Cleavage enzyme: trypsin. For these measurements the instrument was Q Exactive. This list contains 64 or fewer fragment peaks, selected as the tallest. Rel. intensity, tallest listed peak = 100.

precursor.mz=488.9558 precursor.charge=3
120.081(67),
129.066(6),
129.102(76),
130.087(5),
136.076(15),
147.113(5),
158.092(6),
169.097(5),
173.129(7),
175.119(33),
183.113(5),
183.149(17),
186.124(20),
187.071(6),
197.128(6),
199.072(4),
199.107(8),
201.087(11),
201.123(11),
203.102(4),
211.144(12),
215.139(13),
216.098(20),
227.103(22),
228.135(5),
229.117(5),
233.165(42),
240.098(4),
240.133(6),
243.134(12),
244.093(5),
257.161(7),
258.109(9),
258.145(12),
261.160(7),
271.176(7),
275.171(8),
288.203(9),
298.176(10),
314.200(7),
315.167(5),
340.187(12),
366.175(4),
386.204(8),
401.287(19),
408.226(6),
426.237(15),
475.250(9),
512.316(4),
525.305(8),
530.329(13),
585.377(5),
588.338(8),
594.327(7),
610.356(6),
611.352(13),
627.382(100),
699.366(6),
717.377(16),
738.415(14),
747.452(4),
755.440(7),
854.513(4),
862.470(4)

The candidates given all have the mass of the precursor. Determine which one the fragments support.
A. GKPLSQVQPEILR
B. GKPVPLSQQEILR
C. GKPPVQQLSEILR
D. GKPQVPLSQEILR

A: GKPLSQVQPEILR. In terms of matched b and y ions, the counts are 9 for A, 5 for B, 5 for C and 5 for D.

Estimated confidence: 99%
What each peak is: 627.382: y_5+, 175.119: y_1+, 186.124: b_2+, 401.287: y_3+, 426.237: int PLSQ, 738.415: y_6-NH3+, 530.329: y_4+, 611.352: b_6+, 340.187: int PEI, 298.176: int PLS, 288.203: y_2+, 525.305: int PLSQV, 755.440: y_6+, 271.176: y_2-NH3+, 594.327: b_6-NH3+, 610.356: y_5-NH3+, 158.092: y_1-NH3+, 169.097: b_2-NH3+, 315.167: int SQV, 512.316: y_4-H2O+, 854.513: y_7+